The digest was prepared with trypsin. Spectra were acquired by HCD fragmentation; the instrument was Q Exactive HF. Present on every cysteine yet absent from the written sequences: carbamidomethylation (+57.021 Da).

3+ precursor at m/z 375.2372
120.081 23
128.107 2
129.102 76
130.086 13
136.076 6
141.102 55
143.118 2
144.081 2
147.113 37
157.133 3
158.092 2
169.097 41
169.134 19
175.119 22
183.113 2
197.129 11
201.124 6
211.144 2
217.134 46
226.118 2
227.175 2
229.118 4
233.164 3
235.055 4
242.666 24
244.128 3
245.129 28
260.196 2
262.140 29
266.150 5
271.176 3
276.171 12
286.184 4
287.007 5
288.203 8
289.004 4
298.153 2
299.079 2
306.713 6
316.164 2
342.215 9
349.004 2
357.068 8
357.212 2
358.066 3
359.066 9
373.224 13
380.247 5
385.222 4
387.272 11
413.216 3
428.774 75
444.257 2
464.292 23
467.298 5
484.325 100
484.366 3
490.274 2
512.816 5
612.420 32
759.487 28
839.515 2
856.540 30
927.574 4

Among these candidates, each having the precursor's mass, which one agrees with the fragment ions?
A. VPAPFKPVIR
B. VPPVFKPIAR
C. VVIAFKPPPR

Best fit: A
A count of matched b and y ions gives 15 for A, 5 for B and 2 for C.

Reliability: secure, 99%
Fragment assignments: y4 484.325, y7++ 428.774, internal PA-CO 141.102, internal PF-CO 217.134, internal PA 169.097, y5 612.420, y7 856.540, internal PF 245.129, y6 759.487, y4++ 242.666, F immonium 120.081, y8++ 464.292, y1 175.119, a2 169.134, internal PFK 373.224, internal FK 276.171, y3 387.272, b2 197.129, y9+++ 342.215, y2 288.203, y5++ 306.713, y4-NH3 467.298, internal PAP 266.150, y9++ 512.816, y6++ 380.247, y8 927.574, y7+++ 286.184, y2-NH3 271.176, internal PAPF 413.216, y1-NH3 158.092, y7-NH3 839.515, internal APF 316.164